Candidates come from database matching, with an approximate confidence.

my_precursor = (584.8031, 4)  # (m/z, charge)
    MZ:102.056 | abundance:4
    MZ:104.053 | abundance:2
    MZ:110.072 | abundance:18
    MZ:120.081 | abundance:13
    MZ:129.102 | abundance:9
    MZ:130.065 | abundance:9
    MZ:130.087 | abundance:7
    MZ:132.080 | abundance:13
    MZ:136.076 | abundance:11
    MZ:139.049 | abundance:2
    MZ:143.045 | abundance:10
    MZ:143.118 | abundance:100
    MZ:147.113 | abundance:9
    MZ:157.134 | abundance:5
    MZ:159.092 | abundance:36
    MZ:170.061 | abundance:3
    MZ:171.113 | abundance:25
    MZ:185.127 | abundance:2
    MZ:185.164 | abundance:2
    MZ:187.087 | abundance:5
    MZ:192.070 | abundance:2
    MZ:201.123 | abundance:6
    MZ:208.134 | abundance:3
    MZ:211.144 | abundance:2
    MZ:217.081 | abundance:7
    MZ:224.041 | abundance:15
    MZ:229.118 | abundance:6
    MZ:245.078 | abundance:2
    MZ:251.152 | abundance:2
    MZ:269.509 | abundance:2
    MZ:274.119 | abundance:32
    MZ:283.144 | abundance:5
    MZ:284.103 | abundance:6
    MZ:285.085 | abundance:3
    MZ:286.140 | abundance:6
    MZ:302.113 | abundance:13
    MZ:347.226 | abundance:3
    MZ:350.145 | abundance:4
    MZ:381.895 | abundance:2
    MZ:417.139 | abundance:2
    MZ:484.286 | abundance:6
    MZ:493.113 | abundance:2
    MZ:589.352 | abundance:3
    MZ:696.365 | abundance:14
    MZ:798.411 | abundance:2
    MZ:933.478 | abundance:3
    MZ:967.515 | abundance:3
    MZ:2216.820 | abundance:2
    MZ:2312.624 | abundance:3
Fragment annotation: 147.113 y(1) +K; 347.226 y(3) +LS; 484.286 y(4) +H; 696.365 y(6) +PD; 967.515 y(9) +GIT; 171.113 b(2) +GL; 286.140 b(3) +D; 129.102 y(1)-18; 130.087 y(1)-17; 143.118 a(2); 157.134 AL-28 internal; 185.127 AL internal; 201.123 LS internal; 217.081 DE-28 internal; 229.118 LD internal; 245.078 DE internal; 274.119 DW-28 internal; 302.113 DW internal; 350.145 PDH internal; 417.139 DWD internal; 102.056 E immonium; 110.072 H immonium; 159.092 W immonium
Best match: GLDWDEEALRIAGITPDHLSK
Posterior probability: 90%
Runners-up: none found
Elemental formula: C103H162N28O34
Theoretical neutral mass: 2335.1808 Da
Precursor error: +1.1 ppm
Intensity explained: 72%
Cleavages seen: 7 of 20
Order not fixed by the main ion series: G1-L2, W4-A12, G13-T15, P16-D17, L19-S20

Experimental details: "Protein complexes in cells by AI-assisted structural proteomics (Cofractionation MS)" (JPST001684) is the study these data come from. organism=Bacillus subtilis subsp. subtilis str. 168. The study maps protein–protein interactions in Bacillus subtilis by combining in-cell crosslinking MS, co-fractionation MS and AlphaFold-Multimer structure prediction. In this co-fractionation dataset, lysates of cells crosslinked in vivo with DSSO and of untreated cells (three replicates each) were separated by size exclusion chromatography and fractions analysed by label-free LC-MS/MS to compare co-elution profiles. The protease here was trypsin. Analysis was carried out on Q Exactive.